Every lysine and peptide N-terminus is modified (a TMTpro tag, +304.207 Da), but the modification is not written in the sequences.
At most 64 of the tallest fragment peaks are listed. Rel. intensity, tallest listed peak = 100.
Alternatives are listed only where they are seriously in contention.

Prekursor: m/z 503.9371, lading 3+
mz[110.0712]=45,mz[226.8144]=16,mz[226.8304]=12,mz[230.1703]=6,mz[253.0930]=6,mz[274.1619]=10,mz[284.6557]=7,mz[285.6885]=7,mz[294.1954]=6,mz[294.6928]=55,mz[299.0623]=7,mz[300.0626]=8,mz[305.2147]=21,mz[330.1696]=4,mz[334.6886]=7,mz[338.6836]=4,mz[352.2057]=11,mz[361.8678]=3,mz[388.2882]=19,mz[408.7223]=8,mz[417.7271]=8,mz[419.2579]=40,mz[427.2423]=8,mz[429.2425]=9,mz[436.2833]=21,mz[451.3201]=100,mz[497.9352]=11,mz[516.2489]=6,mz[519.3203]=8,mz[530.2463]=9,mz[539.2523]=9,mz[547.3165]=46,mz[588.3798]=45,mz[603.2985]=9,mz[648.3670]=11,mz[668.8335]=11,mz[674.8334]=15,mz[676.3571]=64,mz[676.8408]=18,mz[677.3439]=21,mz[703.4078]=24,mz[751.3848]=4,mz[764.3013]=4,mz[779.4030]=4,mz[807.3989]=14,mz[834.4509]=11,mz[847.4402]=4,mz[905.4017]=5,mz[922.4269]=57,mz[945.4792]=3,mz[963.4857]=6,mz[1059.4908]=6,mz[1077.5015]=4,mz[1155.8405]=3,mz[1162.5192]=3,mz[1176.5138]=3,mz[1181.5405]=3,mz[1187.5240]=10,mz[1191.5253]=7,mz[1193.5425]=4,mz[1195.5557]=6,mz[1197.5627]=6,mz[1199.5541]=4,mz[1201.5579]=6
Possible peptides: {"NQEMDHK": 0.99}
Calculated mass: 1508.7903 Da; Precursor error: -0.5 ppm; Bond coverage: 6 of 6; From protein: Xaa-Pro aminopeptidase (pepP, Q6MR92); Protein's organism: Bdellovibrio bacteriovorus; Residues whose order the peaks leave open: none
Ion assignments: 451.3201 -> y1 | 588.3798 -> y2 | 294.6928 -> y2^2+ | 703.4078 -> y3 | 352.2057 -> y3^2+ | 834.4509 -> y4 | 417.7271 -> y4^2+ | 963.4857 -> y5 | 419.2579 -> b1 | 547.3165 -> b2 | 676.3571 -> b3 | 807.3989 -> b4 | 922.4269 -> b5 | 1059.4908 -> b6 | 530.2463 -> b6^2+ | 408.7223 -> y4-18^2+ | 945.4792 -> y5-18 | 905.4017 -> b5-17 | 519.3203 -> a2 | 648.3670 -> a3 | 779.4030 -> a4 | 497.9352 -> p-18^3+ | 253.0930 -> int DH | 110.0712 -> imm. H | 305.2147 -> tag ion

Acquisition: The biological material was derived from Bdellovibrio bacteriovorus HD100. Recorded for this sample: strain: HD100 and K-12 MG1655; material: cell pellet; genotype: wild type; medium: Ca/HEPES buffer. Protease used: trypsin. Tandem mass spectra were obtained on Orbitrap Fusion Lumos.